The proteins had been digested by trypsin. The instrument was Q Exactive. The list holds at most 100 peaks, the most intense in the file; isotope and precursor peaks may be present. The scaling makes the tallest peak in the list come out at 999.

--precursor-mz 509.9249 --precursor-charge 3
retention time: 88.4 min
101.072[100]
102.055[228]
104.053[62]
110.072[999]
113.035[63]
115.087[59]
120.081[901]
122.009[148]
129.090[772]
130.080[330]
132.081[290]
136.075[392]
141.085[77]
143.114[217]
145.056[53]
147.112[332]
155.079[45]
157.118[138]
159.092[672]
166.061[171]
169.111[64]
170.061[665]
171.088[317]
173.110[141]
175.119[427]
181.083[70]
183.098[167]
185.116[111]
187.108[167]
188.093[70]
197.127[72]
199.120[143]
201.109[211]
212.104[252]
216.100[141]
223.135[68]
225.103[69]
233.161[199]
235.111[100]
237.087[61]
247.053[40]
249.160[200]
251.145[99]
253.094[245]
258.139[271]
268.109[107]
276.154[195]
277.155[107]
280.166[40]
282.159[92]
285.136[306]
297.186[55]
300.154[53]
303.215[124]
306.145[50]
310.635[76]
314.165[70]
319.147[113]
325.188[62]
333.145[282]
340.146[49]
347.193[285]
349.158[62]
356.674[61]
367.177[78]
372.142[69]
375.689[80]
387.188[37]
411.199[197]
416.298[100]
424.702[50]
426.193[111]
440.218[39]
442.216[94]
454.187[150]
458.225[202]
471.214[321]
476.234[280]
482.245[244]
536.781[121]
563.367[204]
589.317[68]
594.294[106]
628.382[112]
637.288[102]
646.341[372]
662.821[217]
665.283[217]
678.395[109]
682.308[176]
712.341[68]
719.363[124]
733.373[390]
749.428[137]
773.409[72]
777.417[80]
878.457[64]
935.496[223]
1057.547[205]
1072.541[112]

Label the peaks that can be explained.
102.06 immonium E | 110.07 immonium H | 120.08 immonium F | 147.11 y1 | 159.09 immonium W | 258.14 y2-H2O | 276.15 y2 | 300.15 internal GIE | 325.19 internal PNI | 333.15 b5-NH3^2+ | 347.19 y3 | 349.16 internal HPN | 387.19 internal SGIE | 458.23 y4-H2O | 471.21 b3 | 476.23 y4 | 589.32 y5 | 646.34 y6 | 662.82 y12-NH3^2+ | 665.28 b5-NH3 | 682.31 b5 | 733.37 y7 | 1057.55 y10

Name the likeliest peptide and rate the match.
WFHPNISGIEAEK
Estimated probability: 99%
Alternative assignments: -

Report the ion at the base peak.
The signal at m/z 110.072 corresponds to immonium H, namely the immonium ion of histidine.

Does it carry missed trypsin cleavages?
Zero missed sites.

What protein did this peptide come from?
Tyrosine-protein phosphatase non-receptor type (LOC419429, A0A8V0ZLS3), residues 6 to 18; the same sequence is also encoded elsewhere (other genes: 1).